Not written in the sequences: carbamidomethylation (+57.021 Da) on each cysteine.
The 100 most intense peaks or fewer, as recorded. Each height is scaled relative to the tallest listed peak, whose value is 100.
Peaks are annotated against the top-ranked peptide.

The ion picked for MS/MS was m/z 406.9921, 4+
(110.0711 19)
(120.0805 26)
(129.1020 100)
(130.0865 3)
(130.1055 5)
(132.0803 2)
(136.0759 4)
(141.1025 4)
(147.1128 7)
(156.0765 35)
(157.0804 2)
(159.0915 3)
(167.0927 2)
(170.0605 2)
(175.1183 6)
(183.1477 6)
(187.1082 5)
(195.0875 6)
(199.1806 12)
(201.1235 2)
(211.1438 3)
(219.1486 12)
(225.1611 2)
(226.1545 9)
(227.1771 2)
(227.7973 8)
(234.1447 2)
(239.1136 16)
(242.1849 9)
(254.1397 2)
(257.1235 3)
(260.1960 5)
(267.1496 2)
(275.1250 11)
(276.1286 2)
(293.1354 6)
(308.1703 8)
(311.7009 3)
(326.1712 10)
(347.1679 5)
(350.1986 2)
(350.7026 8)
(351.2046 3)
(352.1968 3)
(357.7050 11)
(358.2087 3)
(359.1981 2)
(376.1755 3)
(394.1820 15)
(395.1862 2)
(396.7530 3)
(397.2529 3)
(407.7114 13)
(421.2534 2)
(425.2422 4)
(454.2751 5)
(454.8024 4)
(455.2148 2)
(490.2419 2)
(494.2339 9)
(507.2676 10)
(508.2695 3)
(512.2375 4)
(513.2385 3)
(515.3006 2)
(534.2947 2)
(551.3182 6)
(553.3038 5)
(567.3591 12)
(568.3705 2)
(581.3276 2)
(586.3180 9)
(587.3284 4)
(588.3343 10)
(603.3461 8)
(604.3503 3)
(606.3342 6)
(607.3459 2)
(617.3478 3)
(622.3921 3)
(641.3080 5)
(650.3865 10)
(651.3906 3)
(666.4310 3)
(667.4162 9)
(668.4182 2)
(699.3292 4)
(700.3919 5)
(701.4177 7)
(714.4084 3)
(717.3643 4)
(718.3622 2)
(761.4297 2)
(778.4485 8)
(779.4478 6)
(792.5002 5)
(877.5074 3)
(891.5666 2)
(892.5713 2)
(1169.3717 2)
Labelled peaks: 156.0765 y1 +H, 293.1354 y2 +H, 394.1820 y3 +T, 507.2676 y4 +I, 254.1397 y4++, 606.3342 y5 +V, 242.1849 b2 +LK, 792.5002 b7, 396.7530 b7++, 891.5666 b8 +V, 275.1250 y2-H2O, 376.1755 y3-H2O, 717.3643 y6-NH3, 225.1611 b2-NH3, 326.1712 int PID, 352.1968 int ITH, 425.2422 int PIDV, 551.3182 int PKPID, 650.3865 int PKPIDV, 110.0711 imm H, 157.0804 y1 13C, 276.1286 y2-H2O 13C, 395.1862 y3 13C, 508.2695 y4 13C, 651.3906 int PKPIDV 13C, 718.3622 y6-NH3 13C, 892.5713 b8 13C
Sequence: LKPKPIDVQVITHH
Posterior probability: 98%
Modifications: none
Molecular formula: C75H125N21O19
Calculated monoisotopic mass: 1623.9461 Da
Share of listed intensity explained: 28%
Cleavages seen: 8 of 13
Source protein: Actin-related protein 3 (Actr3, Q99JY9)
Location: 358-371
Specificity: one end was not made by the enzyme
Residues the ladder does not order: L1-K2, P3-D7

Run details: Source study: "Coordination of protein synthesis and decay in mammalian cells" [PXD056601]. The specimen is from Mus musculus. The digesting enzyme was trypsin. Instrument used: Orbitrap Exploris 480. Fragmentation used: HCD.